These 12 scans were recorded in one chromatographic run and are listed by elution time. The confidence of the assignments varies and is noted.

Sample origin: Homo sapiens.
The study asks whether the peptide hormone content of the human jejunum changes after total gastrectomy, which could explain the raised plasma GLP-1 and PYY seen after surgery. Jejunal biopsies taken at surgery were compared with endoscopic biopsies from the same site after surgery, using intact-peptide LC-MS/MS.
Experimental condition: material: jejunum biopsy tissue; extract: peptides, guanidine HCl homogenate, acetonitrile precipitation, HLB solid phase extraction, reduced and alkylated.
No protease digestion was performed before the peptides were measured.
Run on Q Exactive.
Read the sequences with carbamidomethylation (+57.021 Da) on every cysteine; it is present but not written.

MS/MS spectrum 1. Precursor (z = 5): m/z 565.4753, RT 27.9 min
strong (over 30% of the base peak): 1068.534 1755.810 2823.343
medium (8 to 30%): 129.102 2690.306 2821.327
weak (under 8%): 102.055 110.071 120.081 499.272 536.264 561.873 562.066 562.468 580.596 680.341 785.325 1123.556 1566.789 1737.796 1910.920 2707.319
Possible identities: {"GMRNQIRPDVRQDESQKWRHGDD": "toss-up, 60%", "something unlisted": "toss-up, 40%"}
Labelled peaks:
785.325 → y6+
1755.810 → y14+
1068.534 → b9+
1566.789 → b13+
1910.920 → b16+
680.341 → b17+++
2690.306 → b22+
1737.796 → y14-H2O+
561.873 → p-H2O^5
562.066 → p-NH3^5
2823.343 → p+
102.055 → E immonium
110.071 → H immonium

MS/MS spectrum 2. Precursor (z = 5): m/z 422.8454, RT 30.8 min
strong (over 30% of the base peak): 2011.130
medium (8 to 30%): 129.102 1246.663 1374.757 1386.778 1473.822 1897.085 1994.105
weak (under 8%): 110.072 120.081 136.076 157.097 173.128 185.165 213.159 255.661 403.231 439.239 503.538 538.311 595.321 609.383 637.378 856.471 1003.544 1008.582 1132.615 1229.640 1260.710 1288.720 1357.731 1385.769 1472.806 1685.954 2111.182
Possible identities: {"VPRGQVVKGSVFLRNPSRN": "near certain, 99%"}
Formula: C92H156N32O25
Labelled peaks:
856.471 → y7+
1003.544 → y8+
595.321 → y10++
1246.663 → y11+
1374.757 → y12+
1473.822 → y13+
2011.130 → y18+
538.311 → b5+
637.378 → b6+
1008.582 → b10+
1229.640 → y11-NH3+
1357.731 → y12-NH3+
1994.105 → y18-NH3+
609.383 → a6+
439.239 → internal PRGQ
120.081 → F immonium

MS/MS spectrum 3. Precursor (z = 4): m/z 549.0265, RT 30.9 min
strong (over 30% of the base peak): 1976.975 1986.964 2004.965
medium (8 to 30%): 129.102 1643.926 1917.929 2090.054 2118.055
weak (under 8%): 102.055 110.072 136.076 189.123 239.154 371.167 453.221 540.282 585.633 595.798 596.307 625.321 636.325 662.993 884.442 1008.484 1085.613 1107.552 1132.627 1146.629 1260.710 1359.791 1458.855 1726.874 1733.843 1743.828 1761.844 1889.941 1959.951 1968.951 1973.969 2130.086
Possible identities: {"SRPSSSRSYVTTSTRTYSLG": "very likely, 90%"}
Formula: C91H149N29O34
Labelled peaks:
189.123 → y2+
884.442 → y8+
1008.484 → b9+
1107.552 → b10+
585.633 → b16+++
1917.929 → b17+
2004.965 → b18+
2118.055 → b19+
595.798 → b11-H2O++
1986.964 → b18-H2O+
1889.941 → a17+
1976.975 → a18+
2090.054 → a19+
136.076 → Y immonium

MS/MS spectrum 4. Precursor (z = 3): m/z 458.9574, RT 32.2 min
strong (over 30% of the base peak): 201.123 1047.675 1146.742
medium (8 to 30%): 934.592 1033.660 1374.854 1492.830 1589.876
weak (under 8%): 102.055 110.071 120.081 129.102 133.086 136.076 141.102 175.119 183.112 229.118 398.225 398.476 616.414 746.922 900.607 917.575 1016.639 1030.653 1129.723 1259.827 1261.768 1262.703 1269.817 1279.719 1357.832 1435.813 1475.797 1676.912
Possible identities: {"DIVFKRISKRI": "very likely, 90%"}
Formula: C63H111N19O15
Labelled peaks:
616.414 → y5+
900.607 → y7+
1047.675 → y8+
1146.742 → y9+
1259.827 → y10+
229.118 → b2+
1030.653 → y8-NH3+
1129.723 → y9-NH3+
201.123 → a2+
1374.854 → p+
120.081 → F immonium

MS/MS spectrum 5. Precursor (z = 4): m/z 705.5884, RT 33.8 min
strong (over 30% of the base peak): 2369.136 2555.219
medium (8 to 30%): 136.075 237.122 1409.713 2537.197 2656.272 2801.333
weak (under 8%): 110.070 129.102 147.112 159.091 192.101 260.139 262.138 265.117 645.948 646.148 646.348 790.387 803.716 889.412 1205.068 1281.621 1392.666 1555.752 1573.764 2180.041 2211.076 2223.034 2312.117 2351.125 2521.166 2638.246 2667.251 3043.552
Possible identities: {"YTWGTEEFERSKRKNPAAYENDK": "very likely, 90%"}
Formula: C124H183N35O41
Labelled peaks:
147.112 → y1+
262.138 → y2+
2211.076 → y18+
2312.117 → y19+
2369.136 → y20+
790.387 → y20+++
2555.219 → y21+
2656.272 → y22+
265.117 → b2+
129.102 → y1-H2O+
889.412 → y8-H2O+
2351.125 → y20-H2O+
2537.197 → y21-H2O+
2638.246 → y22-H2O+
237.122 → a2+
136.075 → Y immonium
159.091 → W immonium

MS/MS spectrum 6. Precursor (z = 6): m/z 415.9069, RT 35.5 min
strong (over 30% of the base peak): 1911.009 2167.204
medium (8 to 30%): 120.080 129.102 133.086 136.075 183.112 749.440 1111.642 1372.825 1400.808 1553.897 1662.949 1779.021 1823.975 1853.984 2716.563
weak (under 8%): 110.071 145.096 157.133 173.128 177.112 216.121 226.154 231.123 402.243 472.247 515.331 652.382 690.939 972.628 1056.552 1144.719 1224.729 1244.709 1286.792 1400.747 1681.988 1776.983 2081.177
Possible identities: {"(pyro)-QVLSTRNENKLLPKHPHLVRQ": "very likely, 90%"}
Formula: C110H184N36O30
Labelled peaks:
402.243 → y3+
515.331 → y4+
652.382 → y5+
749.440 → y6+
1111.642 → y9+
1224.729 → y10+
2167.204 → y18+
183.112 → a2+
110.071 → H immonium

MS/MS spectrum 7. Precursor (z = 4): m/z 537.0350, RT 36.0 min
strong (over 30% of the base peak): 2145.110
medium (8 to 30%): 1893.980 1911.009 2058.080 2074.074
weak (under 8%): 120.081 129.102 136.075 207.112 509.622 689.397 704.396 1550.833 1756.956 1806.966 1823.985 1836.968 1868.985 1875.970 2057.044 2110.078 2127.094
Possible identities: no peptide assigned

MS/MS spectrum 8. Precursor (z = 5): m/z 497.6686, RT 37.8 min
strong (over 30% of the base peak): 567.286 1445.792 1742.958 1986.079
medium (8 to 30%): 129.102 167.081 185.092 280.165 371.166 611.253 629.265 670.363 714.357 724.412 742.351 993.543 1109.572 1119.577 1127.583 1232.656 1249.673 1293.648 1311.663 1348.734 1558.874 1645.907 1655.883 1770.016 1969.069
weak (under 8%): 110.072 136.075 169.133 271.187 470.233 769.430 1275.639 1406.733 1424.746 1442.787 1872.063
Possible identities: {"EGHFSALPSLPVGSHAKVSSPQPR-(amid)": "very likely, 90%"}
Formula: C110H174N34O32
Labelled peaks:
271.187 → y2+
670.363 → y6+
769.430 → y7+
1249.673 → y12+
1348.734 → y13+
1445.792 → y14+
1558.874 → y15+
1645.907 → y16+
1742.958 → y17+
629.265 → b6+
742.351 → b7+
1232.656 → y12-NH3+
611.253 → b6-H2O+
714.357 → a7+
167.081 → internal PS-H2O
185.092 → internal PS
110.072 → H immonium

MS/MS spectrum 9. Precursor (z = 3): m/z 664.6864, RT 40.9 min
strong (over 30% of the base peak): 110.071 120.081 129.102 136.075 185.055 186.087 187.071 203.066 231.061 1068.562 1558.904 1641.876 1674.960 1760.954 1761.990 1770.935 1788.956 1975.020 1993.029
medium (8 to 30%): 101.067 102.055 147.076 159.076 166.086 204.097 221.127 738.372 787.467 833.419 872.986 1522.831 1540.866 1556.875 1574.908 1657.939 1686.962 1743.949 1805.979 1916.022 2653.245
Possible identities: {"DDSTGNVRKLVKVQTFQG": "very likely, 90%"}
Formula: C85H142N26O29
Labelled peaks:
204.097 → y2+
787.467 → y14++
1674.960 → y15+
1761.990 → y16+
231.061 → b2+
1641.876 → b15+
1788.956 → b16+
186.087 → y2-H2O+
187.071 → y2-NH3+
1556.875 → y14-NH3+
1657.939 → y15-NH3+
872.986 → y16-NH3++
1522.831 → b14-H2O+
1770.935 → b16-H2O+
203.066 → a2+
1760.954 → a16+
159.076 → internal TG
120.081 → F immonium

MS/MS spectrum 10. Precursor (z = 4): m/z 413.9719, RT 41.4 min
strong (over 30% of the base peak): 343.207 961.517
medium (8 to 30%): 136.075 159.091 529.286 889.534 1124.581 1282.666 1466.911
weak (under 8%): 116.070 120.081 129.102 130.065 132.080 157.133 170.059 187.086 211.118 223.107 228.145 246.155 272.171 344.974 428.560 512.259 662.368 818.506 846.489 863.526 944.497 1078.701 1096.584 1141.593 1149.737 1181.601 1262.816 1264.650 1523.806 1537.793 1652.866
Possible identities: {"SYRVRALDYWARP": "near certain, 99%"}
Formula: C76H113N23O19
Labelled peaks:
116.070 → y1+
272.171 → y2+
343.207 → y3+
529.286 → y4+
662.368 → b5+
846.489 → b7+
961.517 → b8+
1124.581 → b9+
1537.793 → b12+
512.259 → y4-NH3+
944.497 → b8-NH3+
223.107 → a2+
1096.584 → a9+
1652.866 → p+
228.145 → internal RA
136.075 → Y immonium
159.091 → W immonium

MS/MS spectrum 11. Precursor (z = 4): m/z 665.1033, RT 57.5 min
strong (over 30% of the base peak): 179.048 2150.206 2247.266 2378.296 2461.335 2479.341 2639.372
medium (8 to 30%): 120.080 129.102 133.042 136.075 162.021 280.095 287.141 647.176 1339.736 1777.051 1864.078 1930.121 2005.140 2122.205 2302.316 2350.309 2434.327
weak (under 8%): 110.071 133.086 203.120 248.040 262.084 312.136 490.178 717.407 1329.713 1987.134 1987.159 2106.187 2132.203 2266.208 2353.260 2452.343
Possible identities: {"(ac)-MLSPKDILRKDLKLVHGYPMTC": "very likely, 90%"}
Formula: C118H197N31O32S3
Labelled peaks:
179.048 → y1+
280.095 → y2+
287.141 → b2+
1339.736 → b11+
1930.121 → b16+
1987.159 → b17+
2150.206 → b18+
717.407 → b18+++
2247.266 → b19+
2378.296 → b20+
2479.341 → b21+
262.084 → y2-H2O+
490.178 → y4-H2O+
2266.208 → y19-H2O+
2353.260 → y20-H2O+
2132.203 → b18-H2O+
2461.335 → b21-H2O+
2122.205 → a18+
2350.309 → a20+
110.071 → H immonium
133.042 → C(cam) immonium
136.075 → Y immonium

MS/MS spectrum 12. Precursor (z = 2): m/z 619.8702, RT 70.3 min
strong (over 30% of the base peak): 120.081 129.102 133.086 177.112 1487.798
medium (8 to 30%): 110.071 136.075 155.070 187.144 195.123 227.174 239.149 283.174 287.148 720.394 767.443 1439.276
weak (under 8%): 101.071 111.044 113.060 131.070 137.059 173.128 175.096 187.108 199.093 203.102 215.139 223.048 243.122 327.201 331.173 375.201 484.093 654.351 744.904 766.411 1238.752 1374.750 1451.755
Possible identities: no reliable match